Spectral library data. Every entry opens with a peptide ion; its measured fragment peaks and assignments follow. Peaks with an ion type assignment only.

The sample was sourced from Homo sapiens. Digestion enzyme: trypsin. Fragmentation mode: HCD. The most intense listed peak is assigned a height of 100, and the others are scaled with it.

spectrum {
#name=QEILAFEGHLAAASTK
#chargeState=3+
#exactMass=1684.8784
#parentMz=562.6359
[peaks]
120.081 100 = Imm-F
129.102 96 = y1-H2O
110.072 64 = Imm-H
147.113 43 = y1
130.086 35 = y1-NH3
548.304 29 = y6
102.055 27 = Imm-E
101.072 24 = a1
240.098 22 = b2-H2O
159.092 18 = y3-H2O²⁺
661.390 18 = y7
157.134 18 = int. LA-CO
798.457 15 = y8
685.365 14 = b6-NH3
248.161 14 = y2
199.180 13 = int. IL-CO
566.295 13 = y11²⁺
353.181 13 = b3-H2O
159.077 11 = int. AS
258.108 10 = b2
185.128 10 = int. LA
354.165 10 = b3-NH3
241.081 10 = b2-NH3
227.175 10 = int. IL
658.355 10 = y13²⁺
537.300 10 = b5-H2O
855.457 10 = y9
870.434 10 = b8-H2O
477.265 10 = y5
230.114 10 = a2
187.071 9 = int. EG
504.248 9 = b9-H2O²⁺
}
Probability: 99%

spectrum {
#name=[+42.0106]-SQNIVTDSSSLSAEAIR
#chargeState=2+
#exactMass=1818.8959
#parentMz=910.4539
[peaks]
240.097 100 = b2-H2O
354.140 75 = b3-H2O
1236.601 70 = y12
1335.669 57 = y13
1020.529 48 = y10
175.118 27 = y1
1135.554 23 = y11
372.150 20 = b3
258.108 20 = b2
359.238 19 = y3
200.139 14 = int. NI-CO
933.494 12 = y9
646.346 10 = y6
102.055 10 = a1
467.225 9 = b4-H2O
228.133 9 = int. NI
1317.649 9 = y13-H2O
1562.804 9 = y15
846.464 8 = y8
1002.510 8 = y10-H2O
355.123 7 = b3-NH3
485.235 6 = b4
488.279 6 = y4
759.432 5 = y7
}
Probability: 99%

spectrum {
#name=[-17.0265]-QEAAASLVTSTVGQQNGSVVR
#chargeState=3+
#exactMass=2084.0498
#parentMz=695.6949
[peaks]
944.493 100 = y9
312.119 93 = b3
383.156 84 = b4
631.354 38 = y6
454.196 36 = b5
355.162 35 = a4
759.414 35 = y7
175.120 33 = y1
523.215 31 = b6-H2O
1043.556 26 = y10
201.124 26 = int. SL
173.129 25 = int. SL-CO
270.146 22 = int. VTS-H2O
887.472 19 = y8
517.309 19 = y5
284.124 19 = a3
636.300 16 = b7-H2O
836.419 16 = b9-H2O
541.229 15 = b6
1332.700 14 = y13
927.468 13 = y9-NH3
923.448 13 = b10-H2O
1144.603 12 = y11
274.188 8 = y2
272.125 8 = int. EAA
186.088 8 = int. GQ
285.155 8 = int. VGQ
753.378 7 = b8
1231.634 7 = y12
854.434 6 = b9
288.156 6 = int. VTS
172.072 6 = int. NG
183.113 6 = int. SL-H2O
}
Probability: 99%

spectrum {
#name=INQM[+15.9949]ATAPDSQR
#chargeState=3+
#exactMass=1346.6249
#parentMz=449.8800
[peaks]
602.292 100 = y5
390.211 99 = y3
505.238 65 = y4
175.119 21 = y1
301.649 18 = y5²⁺
503.230 16 = b4
213.087 12 = int. PD
657.307 10 = b6-H2O
243.109 10 = int. NQ
673.330 10 = y6
185.093 7 = int. PD-CO
155.082 7 = int. AT-H2O
228.135 7 = b2
356.194 6 = b3
487.229 5 = y4-H2O
585.267 5 = y5-NH3
584.282 3 = y5-H2O
216.099 3 = int. SQ
488.211 3 = y4-NH3
286.153 3 = y2-NH3
173.093 3 = int. AT
658.294 2 = b6-NH3
303.179 2 = y2
373.187 2 = y3-NH3
276.102 2 = int. QM[+15.9949]
219.081 2 = int. M[+15.9949]A
428.177 2 = int. PDSQ
845.419 2 = y8
211.109 2 = b2-NH3
158.093 2 = y1-NH3
145.097 2 = int. AT-CO
}
Probability: 90%